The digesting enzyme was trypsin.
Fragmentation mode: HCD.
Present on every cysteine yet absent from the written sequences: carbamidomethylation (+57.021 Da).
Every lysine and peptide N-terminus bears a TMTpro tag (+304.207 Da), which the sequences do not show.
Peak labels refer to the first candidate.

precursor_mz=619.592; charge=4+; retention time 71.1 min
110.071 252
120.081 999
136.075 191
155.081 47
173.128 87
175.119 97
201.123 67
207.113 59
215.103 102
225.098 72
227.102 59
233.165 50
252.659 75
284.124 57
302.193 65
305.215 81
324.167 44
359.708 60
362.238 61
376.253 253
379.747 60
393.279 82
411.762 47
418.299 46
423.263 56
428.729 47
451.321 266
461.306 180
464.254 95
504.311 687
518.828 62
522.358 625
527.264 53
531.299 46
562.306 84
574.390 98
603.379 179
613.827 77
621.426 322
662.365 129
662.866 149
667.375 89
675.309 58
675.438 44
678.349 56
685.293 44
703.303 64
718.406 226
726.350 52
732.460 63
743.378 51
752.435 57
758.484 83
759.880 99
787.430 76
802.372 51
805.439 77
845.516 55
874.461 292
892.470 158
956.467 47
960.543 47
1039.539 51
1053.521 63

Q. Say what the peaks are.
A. 451.321: y1 | 522.358: y2 | 621.426: y3 | 758.484: y4 | 379.747: y4++ | 845.516: y5 | 423.263: y5++ | 960.543: y6 | 562.306: y7++ | 662.365: y9++ | 376.253: b1 | 504.311: b2 | 603.379: b3 | 718.406: b4 | 805.439: b5 | 892.470: b6 | 1039.539: b7 | 787.430: b5-H2O | 874.461: b6-H2O | 173.128: internal LS-CO | 201.123: internal LS | 215.103: internal VD | 225.098: internal SH | 324.167: internal SHV | 110.071: Imm-H | 120.081: Imm-F | 136.075: Imm-Y | 305.215: whole tag | 662.866: y9++ isotope

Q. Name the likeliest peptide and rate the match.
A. AQVDSSFLSLYDSHVAK
Certainty: confident, 99%
Competing matches: none found

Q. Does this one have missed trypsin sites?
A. No missed sites.

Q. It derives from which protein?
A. Armadillo repeat-containing protein 10 (ARMC10, Q8N2F6), residues 258 to 274.